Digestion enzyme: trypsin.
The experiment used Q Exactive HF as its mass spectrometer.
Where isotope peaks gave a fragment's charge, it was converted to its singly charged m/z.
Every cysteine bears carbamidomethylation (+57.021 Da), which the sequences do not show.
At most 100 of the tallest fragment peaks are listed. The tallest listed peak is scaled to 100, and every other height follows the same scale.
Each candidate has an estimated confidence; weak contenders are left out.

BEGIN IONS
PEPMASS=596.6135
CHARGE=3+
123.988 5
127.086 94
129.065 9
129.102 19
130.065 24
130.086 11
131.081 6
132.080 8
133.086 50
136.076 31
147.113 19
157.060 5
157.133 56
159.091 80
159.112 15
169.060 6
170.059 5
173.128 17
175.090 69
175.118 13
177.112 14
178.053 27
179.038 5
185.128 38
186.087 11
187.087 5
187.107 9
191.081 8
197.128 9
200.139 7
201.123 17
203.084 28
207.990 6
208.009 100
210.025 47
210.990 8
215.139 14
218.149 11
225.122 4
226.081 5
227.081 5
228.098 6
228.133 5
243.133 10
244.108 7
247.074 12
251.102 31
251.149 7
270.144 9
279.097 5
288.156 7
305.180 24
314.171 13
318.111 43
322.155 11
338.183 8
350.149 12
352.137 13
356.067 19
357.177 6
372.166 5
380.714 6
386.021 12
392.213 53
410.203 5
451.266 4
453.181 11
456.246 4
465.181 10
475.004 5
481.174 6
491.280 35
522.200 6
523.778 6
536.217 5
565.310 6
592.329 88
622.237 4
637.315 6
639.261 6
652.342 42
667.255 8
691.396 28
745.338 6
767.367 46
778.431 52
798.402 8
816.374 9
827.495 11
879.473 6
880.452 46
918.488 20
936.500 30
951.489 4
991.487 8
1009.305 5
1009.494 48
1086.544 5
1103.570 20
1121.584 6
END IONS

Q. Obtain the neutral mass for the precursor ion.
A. 1786.819 Da, i.e. (m/z − 1.00728) × 3.

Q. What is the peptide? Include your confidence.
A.
#1 AMDYWGQGTSVTVSSAK 0.99

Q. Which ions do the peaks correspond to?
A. 129.102 [y1-H2O]; 130.086 [y1-NH3]; 136.076 [Imm-Y]; 147.113 [y1]; 159.091 [Imm-W]; 175.090 [a2]; 200.139 [y2-H2O]; 201.123 [y2-NH3]; 203.084 [b2]; 218.149 [y2]; 288.156 [y3-NH3]; 305.180 [y3]; 318.111 [b3]; 372.166 [internal WGQ]; 380.714 [y8-H2O²⁺]; 392.213 [y4]; 453.181 [a4]; 481.174 [b4]; 491.280 [y5]; 522.200 [internal DYWG]; 523.778 [y11-H2O²⁺]; 592.329 [y6]; 639.261 [a5]; 667.255 [b5]; 691.396 [y7]; 778.431 [y8]; 879.473 [y9]; 918.488 [y10-H2O]; 936.500 [y10]; 1103.570 [y12-H2O]; 1121.584 [y12]